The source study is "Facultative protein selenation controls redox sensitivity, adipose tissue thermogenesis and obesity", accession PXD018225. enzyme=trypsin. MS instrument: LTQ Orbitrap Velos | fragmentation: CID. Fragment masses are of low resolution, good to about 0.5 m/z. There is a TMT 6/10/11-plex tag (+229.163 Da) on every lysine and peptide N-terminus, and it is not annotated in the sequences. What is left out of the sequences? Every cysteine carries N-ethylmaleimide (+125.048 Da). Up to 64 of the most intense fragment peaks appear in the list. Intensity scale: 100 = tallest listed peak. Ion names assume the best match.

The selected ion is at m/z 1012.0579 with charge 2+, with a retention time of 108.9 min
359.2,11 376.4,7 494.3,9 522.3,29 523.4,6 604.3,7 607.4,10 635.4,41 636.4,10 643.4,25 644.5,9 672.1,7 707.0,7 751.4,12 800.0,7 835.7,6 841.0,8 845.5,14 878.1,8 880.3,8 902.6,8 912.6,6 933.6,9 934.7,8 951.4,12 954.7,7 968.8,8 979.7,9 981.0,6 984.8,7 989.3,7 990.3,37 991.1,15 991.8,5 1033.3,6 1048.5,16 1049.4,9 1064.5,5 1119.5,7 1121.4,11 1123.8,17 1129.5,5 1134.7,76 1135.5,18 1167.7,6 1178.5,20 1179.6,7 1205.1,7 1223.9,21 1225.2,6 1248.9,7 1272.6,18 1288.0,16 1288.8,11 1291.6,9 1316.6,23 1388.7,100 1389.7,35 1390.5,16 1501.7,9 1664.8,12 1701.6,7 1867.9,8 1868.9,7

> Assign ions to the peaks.
359.2 [b1], 376.4 [y1], 494.3 [a2], 522.3 [b2], 523.4 [b2 iso1], 604.3 [y2], 607.4 [a3], 635.4 [b3], 636.4 [b3 iso1], 751.4 [y3], 845.5 [b5], 880.3 [y4], 902.6 [b6], 951.4 [y5], 1064.5 [y6], 1121.4 [y7], 1178.5 [y8], 1179.6 [y8 iso1], 1272.6 [b10], 1291.6 [y9], 1388.7 [y10], 1389.7 [y10 iso1], 1501.7 [y11], 1664.8 [y12]

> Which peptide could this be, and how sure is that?
EYLPIGGLAEFCK
Chance of being right: 0.99

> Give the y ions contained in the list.
y1, y2, y3, y4, y5, y6, y7, y8, y9, y10, y11 and y12.